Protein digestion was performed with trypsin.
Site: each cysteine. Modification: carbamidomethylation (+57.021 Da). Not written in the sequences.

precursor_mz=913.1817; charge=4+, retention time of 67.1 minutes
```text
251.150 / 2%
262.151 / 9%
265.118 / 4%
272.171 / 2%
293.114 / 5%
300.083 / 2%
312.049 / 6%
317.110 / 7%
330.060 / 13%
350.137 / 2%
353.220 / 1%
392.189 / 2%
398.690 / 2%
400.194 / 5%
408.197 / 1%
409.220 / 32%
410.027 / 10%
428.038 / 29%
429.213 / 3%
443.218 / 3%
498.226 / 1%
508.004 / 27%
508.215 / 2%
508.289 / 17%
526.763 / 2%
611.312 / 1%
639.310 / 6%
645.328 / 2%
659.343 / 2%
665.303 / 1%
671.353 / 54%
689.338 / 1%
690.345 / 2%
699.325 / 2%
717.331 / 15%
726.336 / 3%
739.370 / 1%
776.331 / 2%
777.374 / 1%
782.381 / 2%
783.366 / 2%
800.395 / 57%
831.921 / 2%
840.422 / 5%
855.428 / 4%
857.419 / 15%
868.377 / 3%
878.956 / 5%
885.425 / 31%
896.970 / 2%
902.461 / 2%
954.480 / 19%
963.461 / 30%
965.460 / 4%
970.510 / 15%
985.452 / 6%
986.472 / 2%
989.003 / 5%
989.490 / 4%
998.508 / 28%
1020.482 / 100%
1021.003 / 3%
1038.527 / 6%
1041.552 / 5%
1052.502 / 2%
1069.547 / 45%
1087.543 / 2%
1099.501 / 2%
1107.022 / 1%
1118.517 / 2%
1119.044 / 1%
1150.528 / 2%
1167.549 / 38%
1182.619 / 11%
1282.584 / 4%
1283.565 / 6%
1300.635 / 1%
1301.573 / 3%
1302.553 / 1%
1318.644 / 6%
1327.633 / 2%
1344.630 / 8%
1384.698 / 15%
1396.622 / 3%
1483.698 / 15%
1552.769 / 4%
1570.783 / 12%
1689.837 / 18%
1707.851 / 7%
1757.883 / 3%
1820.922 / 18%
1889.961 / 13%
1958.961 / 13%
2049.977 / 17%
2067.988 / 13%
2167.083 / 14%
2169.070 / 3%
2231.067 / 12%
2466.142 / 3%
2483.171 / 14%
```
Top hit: ENRPGYPAIAISDVSHLSCVSNDFGYEYVFSR, 0.99
Mods: only the fixed ones
Monoisotopic mass: 3648.6943 Da
Mass error: +0.9 ppm
Matched intensity: 73%
Backbone bonds with an ion: 23 of 31
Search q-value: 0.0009
Neutral mass: 3648.698 Da
Labelled peaks:
251.150 internal HL
262.151 y(2)
265.118 internal YE-CO
293.114 internal YE
317.110 internal SND
350.137 internal GYE
353.220 internal PAIA
392.189 y(3)-NH3
398.690 b(7)-H2O²⁺
400.194 b(3)
409.220 y(3)
443.218 b(8)²⁺
508.289 y(4)
526.763 b(10)-NH3²⁺
671.353 y(5)
689.338 a(6)
699.325 b(6)-H2O
717.331 b(6)
782.381 y(6)-H2O
783.366 y(6)-NH3
800.395 y(6)
885.425 b(8)
902.461 b(17)-NH3²⁺
954.480 b(18)²⁺
963.461 y(7)
970.510 a(9)
998.508 b(9)
1020.482 y(8)
1041.552 a(10)
1069.547 b(10)
1119.044 b(21)-NH3²⁺
1150.528 y(9)-NH3
1167.549 y(9)
1182.619 b(11)
1282.584 y(10)
1384.698 b(13)
1396.622 y(11)
1552.769 b(15)-H2O
1570.783 b(15)
1689.837 b(16)-H2O
1707.851 b(16)
1820.922 b(17)
1889.961 b(18)-H2O
2049.977 b(19)-H2O
2067.988 b(19)
2167.083 b(20)
2466.142 b(23)-NH3
2483.171 b(23)